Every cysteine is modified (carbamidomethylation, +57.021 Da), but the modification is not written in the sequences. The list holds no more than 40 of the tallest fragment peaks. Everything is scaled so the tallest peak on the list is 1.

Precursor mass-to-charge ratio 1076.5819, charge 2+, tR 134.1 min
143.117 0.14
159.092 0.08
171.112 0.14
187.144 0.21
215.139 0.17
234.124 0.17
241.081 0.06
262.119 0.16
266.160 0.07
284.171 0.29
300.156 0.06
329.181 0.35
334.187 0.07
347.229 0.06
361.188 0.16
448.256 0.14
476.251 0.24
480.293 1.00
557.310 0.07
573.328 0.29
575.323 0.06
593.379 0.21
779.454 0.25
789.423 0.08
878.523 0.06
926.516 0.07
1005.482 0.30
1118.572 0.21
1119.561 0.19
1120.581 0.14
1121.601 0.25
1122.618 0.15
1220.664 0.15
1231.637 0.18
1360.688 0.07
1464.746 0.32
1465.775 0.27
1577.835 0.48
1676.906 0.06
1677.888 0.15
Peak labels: y2 284.171, y4 480.293, y5 593.379, y6 779.454, y7 878.523, y9 1121.601, y10 1220.664, y12 1464.746, y13 1577.835, y13++ 789.423, y14 1676.906, b2 215.139, b3 329.181, b4 476.251, b5 575.323, y2-H2O 266.160, b5-H2O 557.310, a2 187.144, a4 448.256, internal NF-CO 234.124, internal NF 262.119, internal PVH 334.187, internal NFV 361.188, imm. W 159.092
ID: TLNFVLDEVDQVWLPVHK
Match confidence: strong
Next best: none
Mods: none
Mass error: +5.9 ppm
Intensity explained: 67%
Cleavages seen: 12 of 17
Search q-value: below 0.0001
Species: Bdellovibrio bacteriovorus
Residues whose order the peaks leave open: T1-L2, D7-E8, D10-Q11, P15-V16, H17-K18

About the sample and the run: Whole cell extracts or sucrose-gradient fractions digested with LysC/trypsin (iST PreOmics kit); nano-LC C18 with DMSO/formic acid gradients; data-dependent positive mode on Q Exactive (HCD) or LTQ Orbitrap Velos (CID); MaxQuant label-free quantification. Protein digestion was performed with trypsin. Fragmentation used: HCD.